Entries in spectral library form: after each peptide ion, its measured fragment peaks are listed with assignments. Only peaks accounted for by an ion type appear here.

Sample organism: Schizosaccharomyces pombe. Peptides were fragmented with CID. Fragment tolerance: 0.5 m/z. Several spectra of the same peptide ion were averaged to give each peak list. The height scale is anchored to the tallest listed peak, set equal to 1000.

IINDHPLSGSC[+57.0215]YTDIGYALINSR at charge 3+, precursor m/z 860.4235
1046.2 (1000) "b19^2";
1102.4 (705) "b20^2";
893.5 (666) "y8";
989.6 (632) "b18^2";
843.7 (625) "b15^2";
489.4 (454) "y4";
673.4 (402) "y6";
787.6 (402) "b14^2";
953.8 (393) "b17^2";
602.4 (347) "y5";
1159.7 (320) "b21^2";
376.2 (241) "y3";
1093.7 (212) "b20-18^2";
778.5 (117) "b14-18^2";
818.5 (111) "y7-18";
1203.3 (108) "b22^2";
875.5 (102) "y8-18";
803.5 (94) "b7";
1006.6 (84) "y9";
472.4 (78) "y4-17";
1150.6 (76) "b21-18^2";
471.4 (73) "y4-18"
ID confidence: near certain